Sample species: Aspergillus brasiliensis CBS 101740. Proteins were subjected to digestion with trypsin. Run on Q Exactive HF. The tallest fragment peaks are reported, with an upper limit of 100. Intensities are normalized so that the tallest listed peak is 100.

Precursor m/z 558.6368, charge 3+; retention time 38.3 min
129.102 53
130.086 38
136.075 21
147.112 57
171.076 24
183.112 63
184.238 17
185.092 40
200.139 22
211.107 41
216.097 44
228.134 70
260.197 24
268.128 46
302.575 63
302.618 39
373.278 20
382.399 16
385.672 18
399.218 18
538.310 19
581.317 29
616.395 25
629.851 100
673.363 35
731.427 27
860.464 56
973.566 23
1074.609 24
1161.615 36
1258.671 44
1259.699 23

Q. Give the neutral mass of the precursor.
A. M = (m/z − 1.00728) × 3 = 1672.889 Da.

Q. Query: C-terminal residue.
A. Lysine [K].

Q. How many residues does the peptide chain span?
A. The peptide is 15 residues long.

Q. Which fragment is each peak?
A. 629.851 y11^2, 228.134 b2, 147.112 y1, 860.464 y7, 129.102 y1-H2O, 216.097 int. NT, 1258.671 y11, 211.107 b2-NH3, 185.092 int. SP, 130.086 y1-NH3, 1161.615 y10, 673.363 y12^2, 581.317 y10^2, 731.427 y6, 616.395 y5, 260.197 y2, 1074.609 y9, 973.566 y8, 200.139 a2, 373.278 y3

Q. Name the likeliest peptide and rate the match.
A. LNTSPSTIEDKDILK
Probability correct: 99%

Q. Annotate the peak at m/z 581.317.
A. The ion y10^2 gives the peak at m/z 581.317; it corresponds to the last 10 residues (STIEDKDILK), charge 2+.

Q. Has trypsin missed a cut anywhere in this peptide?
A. The chain stayed uncut after K11, which makes 1.

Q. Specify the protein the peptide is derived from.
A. DUF6699 domain-containing protein (ASPBRDRAFT_122521, A0A1L9UR25), residues 66 to 80.

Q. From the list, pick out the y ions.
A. y1, y2, y3, y5, y6, y7, y8, y9, y10, y11 and y12.